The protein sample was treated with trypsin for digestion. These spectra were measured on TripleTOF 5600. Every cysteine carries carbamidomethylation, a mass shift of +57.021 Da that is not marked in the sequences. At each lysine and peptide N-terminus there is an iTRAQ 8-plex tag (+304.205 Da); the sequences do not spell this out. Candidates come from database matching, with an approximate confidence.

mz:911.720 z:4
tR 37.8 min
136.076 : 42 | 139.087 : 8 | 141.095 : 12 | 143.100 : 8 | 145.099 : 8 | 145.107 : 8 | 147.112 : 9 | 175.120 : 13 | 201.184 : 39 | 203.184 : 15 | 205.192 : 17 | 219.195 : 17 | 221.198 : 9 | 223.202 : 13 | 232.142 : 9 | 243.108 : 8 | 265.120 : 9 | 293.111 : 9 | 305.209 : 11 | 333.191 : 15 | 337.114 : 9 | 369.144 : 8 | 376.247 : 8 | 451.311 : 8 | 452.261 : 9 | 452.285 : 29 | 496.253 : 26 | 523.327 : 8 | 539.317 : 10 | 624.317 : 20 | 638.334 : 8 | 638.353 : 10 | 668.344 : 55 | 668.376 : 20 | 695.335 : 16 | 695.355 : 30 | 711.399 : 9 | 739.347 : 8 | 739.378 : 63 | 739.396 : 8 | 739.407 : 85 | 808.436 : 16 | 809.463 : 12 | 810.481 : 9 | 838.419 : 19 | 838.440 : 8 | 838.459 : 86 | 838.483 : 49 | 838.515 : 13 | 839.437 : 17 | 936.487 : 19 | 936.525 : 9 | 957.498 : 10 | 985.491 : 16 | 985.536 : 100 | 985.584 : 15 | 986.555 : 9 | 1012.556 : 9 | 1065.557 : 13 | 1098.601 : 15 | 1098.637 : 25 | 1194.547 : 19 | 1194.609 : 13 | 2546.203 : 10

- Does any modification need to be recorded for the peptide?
  Modifications to report: none.

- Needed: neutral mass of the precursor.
  Taking the proton mass 1.00728 off the m/z and then multiplying by 4 gives 3642.851 Da.

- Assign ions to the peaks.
  b6 at 985.54; b5 at 838.46; Imm-Y at 136.08; y6 at 695.36; b1 at 452.29; y4 at 496.25; y5 at 624.32; y8 at 936.49; y7 at 808.44; y3 at 333.19; b7 at 1098.60; y1 at 175.12; y9 at 1065.56; b2 at 539.32; a4 at 711.40; y2 at 232.14; int. YT at 265.12; int. NQ at 243.11; b4 at 739.40

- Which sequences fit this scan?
  FSEAVFIYENQQEQKEEQLAQYTGR - 0.99